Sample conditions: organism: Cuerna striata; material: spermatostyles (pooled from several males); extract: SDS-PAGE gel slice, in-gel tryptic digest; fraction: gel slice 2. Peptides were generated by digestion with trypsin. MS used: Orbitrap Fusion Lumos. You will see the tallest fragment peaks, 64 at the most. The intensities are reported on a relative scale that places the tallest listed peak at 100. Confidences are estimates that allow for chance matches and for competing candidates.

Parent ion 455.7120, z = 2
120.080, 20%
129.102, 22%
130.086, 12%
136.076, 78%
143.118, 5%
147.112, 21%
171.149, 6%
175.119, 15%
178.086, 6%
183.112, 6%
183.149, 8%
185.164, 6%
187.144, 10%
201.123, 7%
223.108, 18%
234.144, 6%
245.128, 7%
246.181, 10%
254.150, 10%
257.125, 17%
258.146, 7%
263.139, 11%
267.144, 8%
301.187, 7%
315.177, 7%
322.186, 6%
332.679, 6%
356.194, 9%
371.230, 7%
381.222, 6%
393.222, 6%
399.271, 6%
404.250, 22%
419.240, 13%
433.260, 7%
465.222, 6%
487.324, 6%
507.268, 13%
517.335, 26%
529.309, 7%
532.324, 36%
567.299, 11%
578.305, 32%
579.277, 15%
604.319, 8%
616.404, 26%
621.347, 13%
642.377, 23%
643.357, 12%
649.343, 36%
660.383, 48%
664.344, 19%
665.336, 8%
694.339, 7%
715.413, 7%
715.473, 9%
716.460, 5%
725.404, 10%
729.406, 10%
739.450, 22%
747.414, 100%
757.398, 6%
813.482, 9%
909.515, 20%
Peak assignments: 147.112: y1, 567.299: y4, 664.344: y5, 332.679: y5^2, 129.102: y1-H2O, 130.086: y1-NH3, 120.080: imm F
Rank 1: MDPFLC[Carbamidomethyl]K
ID confidence: probable, 90%
PTMs: carbamidomethylation on C6 | Error: +0.7 ppm | Bonds covered: 3 of 6 | Protein match: Uncharacterized protein (g.10609, A0A1B6EM63) | Position in protein: 159-165 | Residues whose order the peaks leave open: M1-D2, F4-C6
Probably co-isolated: LAHANAAVVLSAVK/3 at m/z 455.27, with 246.181: y2, 322.186: b3, 393.222: b4, 404.250: y4, 507.268: b5, 517.335: y5, 578.305: b6, 616.404: y6, 649.343: b7, 715.473: y7